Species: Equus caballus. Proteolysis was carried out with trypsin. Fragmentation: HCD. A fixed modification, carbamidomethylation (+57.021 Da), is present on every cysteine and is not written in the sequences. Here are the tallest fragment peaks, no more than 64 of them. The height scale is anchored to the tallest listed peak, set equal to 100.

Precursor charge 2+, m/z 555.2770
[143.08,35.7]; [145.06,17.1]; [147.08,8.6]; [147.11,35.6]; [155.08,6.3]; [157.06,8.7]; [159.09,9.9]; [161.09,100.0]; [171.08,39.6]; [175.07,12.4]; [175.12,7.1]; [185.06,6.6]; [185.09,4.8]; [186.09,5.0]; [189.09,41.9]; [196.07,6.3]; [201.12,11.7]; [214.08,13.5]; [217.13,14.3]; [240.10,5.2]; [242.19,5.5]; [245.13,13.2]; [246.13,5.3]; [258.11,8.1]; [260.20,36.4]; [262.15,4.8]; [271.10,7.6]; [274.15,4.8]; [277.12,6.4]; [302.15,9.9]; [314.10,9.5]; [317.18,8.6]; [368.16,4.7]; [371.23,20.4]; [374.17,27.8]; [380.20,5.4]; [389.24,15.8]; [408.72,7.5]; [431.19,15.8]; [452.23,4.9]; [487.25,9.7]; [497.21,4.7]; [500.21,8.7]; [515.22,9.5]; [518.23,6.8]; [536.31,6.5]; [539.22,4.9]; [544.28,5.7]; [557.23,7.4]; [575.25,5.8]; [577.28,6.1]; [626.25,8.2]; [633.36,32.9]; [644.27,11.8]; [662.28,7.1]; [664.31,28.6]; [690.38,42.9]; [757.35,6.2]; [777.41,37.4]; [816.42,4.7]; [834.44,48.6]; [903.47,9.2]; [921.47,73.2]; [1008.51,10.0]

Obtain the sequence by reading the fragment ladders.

Neutral precursor mass: 1108.539 Da, from m/z 555.2770 at charge 2+.

Stepping through the y ions from the C-terminus, beginning from water plus a proton (19.018):
y1 147.11: +128.09 = K
y2 260.20: +113.09 = L/I
y3 389.24: +129.04 = E
y4 536.31: +147.07 = F
y5 633.36: +97.05 = P
y6 690.38: +57.02 = G
y7 777.41: +87.03 = S
y8 834.44: +57.03 = G
y9 921.47: +87.03 = S
y10 1008.51: +87.04 = S
Last y ion to MH+: 101.04 = T

Answer: the peptide is TSSGSGPFELK, with calculated mass 1108.540 Da. Caveat: nothing in these steps tells L from I.

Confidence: firm
Fragment annotation: internal-SG 145.06 | internal-SS-CO 147.08 | y(1) 147.11 | internal-GP 155.08 | internal-SS-H2O 157.06 | a(2) 161.09 | b(2)-H2O 171.08 | internal-SS 175.07 | b(2) 189.09 | internal-PF-CO 217.13 | y(2)-H2O 242.19 | internal-PF 245.13 | b(3)-H2O 258.11 | y(2) 260.20 | internal-FE 277.12 | internal-GPF 302.15 | y(5)^2+ 317.18 | y(3)-H2O 371.23 | internal-PFE 374.17 | y(7)-H2O^2+ 380.20 | y(3) 389.24 | y(8)-H2O^2+ 408.72 | internal-GPFE 431.19 | y(9)-H2O^2+ 452.23 | internal-PFEL 487.25 | y(4) 536.31 | y(5) 633.36 | y(6) 690.38 | y(7) 777.41 | y(8)-H2O 816.42 | y(8) 834.44 | y(9) 921.47 | y(10) 1008.51